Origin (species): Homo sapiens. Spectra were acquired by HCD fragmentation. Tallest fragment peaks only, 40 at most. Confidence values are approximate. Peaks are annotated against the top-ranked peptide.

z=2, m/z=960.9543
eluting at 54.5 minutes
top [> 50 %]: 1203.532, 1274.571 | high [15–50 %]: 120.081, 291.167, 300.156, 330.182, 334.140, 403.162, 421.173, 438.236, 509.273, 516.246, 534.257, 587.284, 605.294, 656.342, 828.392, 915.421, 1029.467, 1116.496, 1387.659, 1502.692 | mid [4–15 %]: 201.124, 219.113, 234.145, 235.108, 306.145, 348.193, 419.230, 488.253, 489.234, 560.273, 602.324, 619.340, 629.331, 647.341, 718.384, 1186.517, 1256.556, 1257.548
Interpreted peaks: y2 +SK 234.145 | y3 +G 291.167 | y4 +F 438.236 | y5 +A 509.273 | y6 +F 656.342 | y8 +GD 828.392 | y9 +S 915.421 | y10 +N 1029.467 | y11 +S 1116.496 | y12 +S 1203.532 | y13 +A 1274.571 | y14 +L 1387.659 | y15 +D 1502.692 | b2 +LS 201.124 | b3 +F 348.193 | b4 +A 419.230 | b5 +D 534.257 | b6 +L 647.341 | b7 +A 718.384 | y13-H2O 1256.556 | y13-NH3 1257.548 | b3-H2O 330.182 | b5-H2O 516.246 | b6-H2O 629.331 | internal FA 219.113 | internal SF 235.108 | internal ADL 300.156 | internal SFA 306.145 | internal FAD 334.140 | internal SFAD 421.173 | Imm-F 120.081
Suggested sequence: LSFADLASSNSGDFAFGSK (firm)
PTMs: none | Theoretical neutral mass: 1919.8901 Da | Bonds covered: 15 of 18 | Source protein: E3 SUMO-protein ligase RanBP2 (RANBP2, P49792) | Protein positions: 2848-2866 | Organism: Homo sapiens | Residues whose order the peaks leave open: L1-S2, G12-D13, S18-K19